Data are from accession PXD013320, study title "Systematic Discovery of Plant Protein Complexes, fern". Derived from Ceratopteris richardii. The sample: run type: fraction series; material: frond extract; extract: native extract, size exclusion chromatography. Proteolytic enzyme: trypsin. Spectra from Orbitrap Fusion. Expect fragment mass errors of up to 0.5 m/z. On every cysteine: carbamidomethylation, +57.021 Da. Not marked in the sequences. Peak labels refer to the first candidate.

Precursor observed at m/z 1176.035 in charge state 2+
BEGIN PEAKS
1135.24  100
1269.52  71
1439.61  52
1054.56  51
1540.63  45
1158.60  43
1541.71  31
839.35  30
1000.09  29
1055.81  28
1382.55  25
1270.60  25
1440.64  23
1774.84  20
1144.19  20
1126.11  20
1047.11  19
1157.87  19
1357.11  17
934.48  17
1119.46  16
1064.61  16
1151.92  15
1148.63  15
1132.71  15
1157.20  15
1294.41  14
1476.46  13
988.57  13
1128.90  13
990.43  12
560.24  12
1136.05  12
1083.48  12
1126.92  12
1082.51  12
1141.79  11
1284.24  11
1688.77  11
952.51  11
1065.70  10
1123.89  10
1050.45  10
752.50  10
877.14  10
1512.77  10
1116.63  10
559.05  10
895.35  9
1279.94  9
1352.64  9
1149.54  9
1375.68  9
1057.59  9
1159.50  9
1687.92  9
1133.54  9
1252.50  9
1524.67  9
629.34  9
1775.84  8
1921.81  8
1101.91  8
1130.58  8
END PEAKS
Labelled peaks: 839.35 y7, 1054.56 y9 +SQ, 1269.52 y11 +SQ, 1382.55 y12 +L, 1439.61 y13 +G, 1540.63 y14 +T, 1774.84 y16 +SF, 1921.81 y17 +F, 1082.51 b10, 1512.77 b14, 1252.50 y11-NH3, 560.24 b5-NH3, 895.35 b8-NH3, 952.51 b9-NH3 or y17-H2O++, 1270.60 y11 iso1, 1440.64 y13 iso1, 1541.71 y14 iso1, 1775.84 y16 iso1
Leading candidate: QIGMFSFTGLSQSQSENM[Oxidation]TNK
How sure: firm, 99%
Mods: oxidation on M18; Molecular formula: C98H155N27O36S2; Explained intensity: 39%; Bonds covered: 8 of 20; Taxon: Ceratopteris richardii; Precursor neutral mass: 2350.055 Da; Stretches of unproven order: Q1-M4, S6-F7, S11-Q12, S13-Q14, S15-K21